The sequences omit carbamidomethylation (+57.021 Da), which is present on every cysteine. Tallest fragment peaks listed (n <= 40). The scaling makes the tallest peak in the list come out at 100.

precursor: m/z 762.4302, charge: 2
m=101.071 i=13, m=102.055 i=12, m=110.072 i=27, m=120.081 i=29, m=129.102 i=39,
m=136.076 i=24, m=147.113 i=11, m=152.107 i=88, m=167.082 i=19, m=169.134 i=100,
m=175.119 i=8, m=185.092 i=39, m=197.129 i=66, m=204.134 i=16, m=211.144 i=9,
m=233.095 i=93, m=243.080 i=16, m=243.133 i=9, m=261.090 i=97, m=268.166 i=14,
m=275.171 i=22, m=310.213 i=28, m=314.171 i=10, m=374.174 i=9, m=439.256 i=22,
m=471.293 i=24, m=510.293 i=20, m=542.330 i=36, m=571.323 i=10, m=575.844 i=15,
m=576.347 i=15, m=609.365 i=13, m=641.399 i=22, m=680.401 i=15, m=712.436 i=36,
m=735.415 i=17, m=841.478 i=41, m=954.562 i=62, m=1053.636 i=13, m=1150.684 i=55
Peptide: EMLPVLEAVAK[Crotonyl]AGK
Estimated confidence: 90%
Modifications: crotonylation on K11
Molecular formula: C69H118N16O20S
Mass error: +1.9 ppm
Backbone bonds with an ion: 12 of 13
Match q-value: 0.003
Protein match: Chaperonin GroEL (groEL, P0A6F7)
Order not fixed by the main ion series: E1-M2
Assignments:
ion	m/z
a1	102.055
y1-H2O	129.102
y1	147.113
int PV-CO	169.134
int PV	197.129
y2	204.134
int LP	211.144
a2	233.095
b2-H2O	243.080
int LE	243.133
b2	261.090
int AK[Crotonyl]	268.166
y3	275.171
int LPV	310.213
int LEA	314.171
b3	374.174
int PVLE	439.256
y4	471.293
int PVLEA	510.293
y5	542.330
y11++	575.844
y11++ iso1	576.347
int PVLEAV	609.365
y6	641.399
y7	712.436
y8	841.478
y9	954.562
y10	1053.636
y11	1150.684

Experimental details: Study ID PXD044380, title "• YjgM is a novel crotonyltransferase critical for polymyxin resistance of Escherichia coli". The biological source of the sample is Escherichia coli. Conditions of this sample: material: whole-cell protein; genotype: wild type; extract: crotonyl-lysine peptide enrichment. The digest was prepared with trypsin. Fragmentation by HCD; spectra measured on Q Exactive.